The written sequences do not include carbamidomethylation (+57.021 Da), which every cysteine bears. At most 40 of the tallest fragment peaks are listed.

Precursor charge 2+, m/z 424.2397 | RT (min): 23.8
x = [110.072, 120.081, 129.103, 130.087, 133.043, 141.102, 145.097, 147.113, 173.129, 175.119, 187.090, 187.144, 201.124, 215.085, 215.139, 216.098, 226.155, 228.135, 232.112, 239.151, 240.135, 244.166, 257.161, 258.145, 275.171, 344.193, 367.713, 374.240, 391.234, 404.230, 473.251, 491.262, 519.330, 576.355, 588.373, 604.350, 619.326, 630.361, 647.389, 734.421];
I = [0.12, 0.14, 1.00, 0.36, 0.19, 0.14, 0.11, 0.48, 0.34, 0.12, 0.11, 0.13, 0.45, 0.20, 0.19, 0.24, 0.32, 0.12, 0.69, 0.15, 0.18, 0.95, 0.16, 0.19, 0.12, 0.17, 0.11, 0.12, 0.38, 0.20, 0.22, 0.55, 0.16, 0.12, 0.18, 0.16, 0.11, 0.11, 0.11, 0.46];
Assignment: CVTLVQK
Assignment confidence: 0.99
Modified residues: only the fixed ones; Matched intensity: 43%; Bond coverage: 5 of 6; Protein match: Transportin-2 (Tnpo2, Q99LG2); Position in protein: 609-615; Residues whose order the peaks leave open: C1-V2
Assignments:
m/z 129.103: y1-18
m/z 244.166: y4^2+
m/z 232.112: a2
m/z 147.113: y1
m/z 130.087: y1-17
m/z 258.145: y2-17
m/z 133.043: a1
m/z 588.373: y5
m/z 257.161: y2-18
m/z 374.240: y3
m/z 275.171: y2
Probable second peptide in the scan: LSQKFPK [z=2] - b2 201.124, y3 391.234, y4 519.330, b5 604.350, y5 647.389, y6 734.421

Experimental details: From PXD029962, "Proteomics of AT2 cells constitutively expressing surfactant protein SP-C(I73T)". Sampled organism(s): Mus musculus. Sample conditions: strain: C57BL/6J; material: isolated lung alveolar type 2 cells; genotype: Sftpc I73T knock-in with Emc3 deletion in AT2 cells (I73T/CreERT;Emc3 flox/flox). Cleavage enzyme: trypsin. Instrument = Q Exactive HF; fragmentation = HCD.